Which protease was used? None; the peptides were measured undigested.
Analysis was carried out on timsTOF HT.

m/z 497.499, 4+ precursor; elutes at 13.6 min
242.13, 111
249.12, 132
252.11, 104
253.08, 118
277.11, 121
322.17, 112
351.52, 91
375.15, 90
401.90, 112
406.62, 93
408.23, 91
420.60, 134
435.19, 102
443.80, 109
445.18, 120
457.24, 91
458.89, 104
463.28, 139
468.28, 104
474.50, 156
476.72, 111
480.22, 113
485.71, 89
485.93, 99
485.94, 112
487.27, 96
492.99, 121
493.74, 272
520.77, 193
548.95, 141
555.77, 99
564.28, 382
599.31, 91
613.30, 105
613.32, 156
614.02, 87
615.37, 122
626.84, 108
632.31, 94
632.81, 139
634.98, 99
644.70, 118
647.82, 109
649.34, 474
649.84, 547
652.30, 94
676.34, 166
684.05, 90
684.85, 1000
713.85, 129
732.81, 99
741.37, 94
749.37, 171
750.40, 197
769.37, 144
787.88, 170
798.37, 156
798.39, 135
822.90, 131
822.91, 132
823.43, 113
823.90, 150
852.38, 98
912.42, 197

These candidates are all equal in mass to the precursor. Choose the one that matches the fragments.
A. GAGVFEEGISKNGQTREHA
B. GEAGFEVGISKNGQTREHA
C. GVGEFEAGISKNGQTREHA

Candidate C.

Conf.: secure
Fragment matches: 492.99 (precursor-H2O++++), 520.77 (y9++), 548.95 (y15+++), 555.77 (y10-NH3++), 564.28 (y10++), 613.30 (y5), 649.34 (y12++), 649.84 (y12++ iso1), 676.34 (y13-NH3++), 684.85 (y13++), 741.37 (y6), 749.37 (y14++), 798.39 (y7), 822.91 (y15++), 912.42 (y8)